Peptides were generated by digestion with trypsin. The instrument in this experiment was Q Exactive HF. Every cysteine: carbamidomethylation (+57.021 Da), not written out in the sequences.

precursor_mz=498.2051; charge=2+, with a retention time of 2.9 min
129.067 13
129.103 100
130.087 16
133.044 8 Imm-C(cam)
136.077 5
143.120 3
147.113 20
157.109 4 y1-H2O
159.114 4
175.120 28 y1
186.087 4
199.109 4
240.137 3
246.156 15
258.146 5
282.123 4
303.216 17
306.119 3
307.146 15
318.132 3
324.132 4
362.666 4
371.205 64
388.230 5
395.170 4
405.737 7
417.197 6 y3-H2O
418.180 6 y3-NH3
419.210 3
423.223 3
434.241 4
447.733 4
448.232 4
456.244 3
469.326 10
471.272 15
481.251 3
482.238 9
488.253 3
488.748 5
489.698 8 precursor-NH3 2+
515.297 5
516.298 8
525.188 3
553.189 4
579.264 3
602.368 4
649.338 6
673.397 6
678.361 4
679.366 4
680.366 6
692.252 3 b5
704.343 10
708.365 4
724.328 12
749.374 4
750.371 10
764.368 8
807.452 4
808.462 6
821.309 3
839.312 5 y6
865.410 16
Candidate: RCDEMER
Estimated confidence: very likely, 90%
Elemental formula: C36H62N14O15S2
Cleavages seen: 3 of 6
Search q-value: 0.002